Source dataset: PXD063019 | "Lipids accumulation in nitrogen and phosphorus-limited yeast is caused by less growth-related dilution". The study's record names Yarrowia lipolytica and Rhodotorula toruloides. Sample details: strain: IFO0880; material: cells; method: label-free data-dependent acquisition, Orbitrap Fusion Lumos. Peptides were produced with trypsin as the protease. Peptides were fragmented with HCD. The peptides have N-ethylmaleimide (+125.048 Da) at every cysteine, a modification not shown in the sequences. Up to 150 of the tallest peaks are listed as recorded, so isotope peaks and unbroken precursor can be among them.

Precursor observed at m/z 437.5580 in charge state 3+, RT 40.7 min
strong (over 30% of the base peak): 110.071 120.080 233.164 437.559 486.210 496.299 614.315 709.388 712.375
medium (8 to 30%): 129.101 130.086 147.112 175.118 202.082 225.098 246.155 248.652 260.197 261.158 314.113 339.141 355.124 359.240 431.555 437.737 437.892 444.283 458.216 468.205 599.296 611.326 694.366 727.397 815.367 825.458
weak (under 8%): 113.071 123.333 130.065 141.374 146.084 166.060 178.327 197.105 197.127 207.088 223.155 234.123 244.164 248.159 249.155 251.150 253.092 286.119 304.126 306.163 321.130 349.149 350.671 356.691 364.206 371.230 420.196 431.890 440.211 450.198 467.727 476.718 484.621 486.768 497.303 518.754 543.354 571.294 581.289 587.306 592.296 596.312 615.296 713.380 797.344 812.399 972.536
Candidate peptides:
- HSNFITDHLAR	0.99
Monoisotopic mass: 1309.6527 Da; Mass error: -0.4 ppm; Bond coverage: 10 of 10; Measured neutral mass: 1309.652 Da; Peptide ends: one end was not made by the enzyme; Stretches of unproven order: none
Peak identities: y1 (175.118) | y2 (246.155) | y3 (359.240) | y4 (496.299) | y4++ (248.652) | y5 (611.326) | y5++ (306.163) | y6 (712.375) | y6++ (356.691) | y7 (825.458) | y8 (972.536) | y8++ (486.768) | y10++ (587.306) | b2 (225.098) | b3 (339.141) | b4 (486.210) | b5 (599.296) | b6++ (350.671) | b7 (815.367) | b8++ (476.718) | y6-H2O (694.366) | b2-H2O (207.088) | b3-H2O (321.130) | b4-H2O (468.205) | b5-H2O (581.289) | a2 (197.105) | a4 (458.216) | a5 (571.294) | precursor-H2O+++ (431.555) | precursor+++ (437.559) | internal SN (202.082) | internal HL-CO (223.155) | internal FI-CO (233.164) | internal HL (251.150) | internal DH (253.092) | internal FI (261.158) | internal SNF (349.149) | Imm-H (110.071) | Imm-F (120.080) | y4++ 13C (249.155) | precursor-H2O+++ 13C (431.890) | precursor+++ 13C (437.892) | y4 13C (497.303) | y6 13C (713.380)